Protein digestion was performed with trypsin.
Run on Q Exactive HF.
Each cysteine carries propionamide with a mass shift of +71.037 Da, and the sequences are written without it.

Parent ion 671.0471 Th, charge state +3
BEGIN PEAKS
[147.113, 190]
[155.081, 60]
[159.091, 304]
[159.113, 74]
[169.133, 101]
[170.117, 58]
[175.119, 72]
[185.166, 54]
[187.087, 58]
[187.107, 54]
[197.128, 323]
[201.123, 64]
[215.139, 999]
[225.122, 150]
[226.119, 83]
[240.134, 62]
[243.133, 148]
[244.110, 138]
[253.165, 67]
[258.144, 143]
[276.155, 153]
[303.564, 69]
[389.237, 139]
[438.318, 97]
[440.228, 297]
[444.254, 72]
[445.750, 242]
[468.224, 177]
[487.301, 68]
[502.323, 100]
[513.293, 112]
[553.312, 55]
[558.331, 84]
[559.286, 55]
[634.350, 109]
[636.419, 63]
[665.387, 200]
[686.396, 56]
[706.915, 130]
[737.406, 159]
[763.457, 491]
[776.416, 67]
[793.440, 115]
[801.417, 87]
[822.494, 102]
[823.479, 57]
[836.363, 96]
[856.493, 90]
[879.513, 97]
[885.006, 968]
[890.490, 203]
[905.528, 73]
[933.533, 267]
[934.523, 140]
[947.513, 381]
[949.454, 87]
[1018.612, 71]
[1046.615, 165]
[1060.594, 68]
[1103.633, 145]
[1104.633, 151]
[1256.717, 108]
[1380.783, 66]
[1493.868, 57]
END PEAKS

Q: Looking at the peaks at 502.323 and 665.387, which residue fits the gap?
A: Subtraction gives 163.064, which matches the residue mass of tyrosine (Y) (163.063).

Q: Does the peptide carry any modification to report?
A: No, nothing to report.

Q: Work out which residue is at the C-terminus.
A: Lysine, written K.

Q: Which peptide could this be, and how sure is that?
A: EIGWLRPVIGPQYLLEK
Assignment confidence: high, 99%

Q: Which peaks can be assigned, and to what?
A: {"147.113": "y1", "276.155": "y2", "389.237": "y3", "502.323": "y4", "665.387": "y5", "793.440": "y6", "890.490": "y7", "445.750": "y7^2", "947.513": "y8", "1060.594": "y9", "1256.717": "y11", "706.915": "y12^2", "763.457": "y13^2", "856.493": "y14^2", "885.006": "y15^2", "243.133": "b2", "258.144": "y2-18", "776.416": "y6-17", "225.122": "b2-18", "468.224": "b4-18", "737.406": "b6-18", "933.533": "b8-18", "934.523": "b8-17", "1046.615": "b9-18", "1103.633": "b10-18", "215.139": "a2", "155.081": "internal GP", "169.133": "internal PV-28", "197.128": "internal PV", "226.119": "internal PQ", "513.293": "internal GWLR", "159.091": "imm W", "1104.633": "b10-18 isotope"}

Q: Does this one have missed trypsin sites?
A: Count: 0.

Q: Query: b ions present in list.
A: b2.

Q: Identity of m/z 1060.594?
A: m/z 1060.594 is assigned as y9, that is, the last 9 residues (IGPQYLLEK), charge 1+.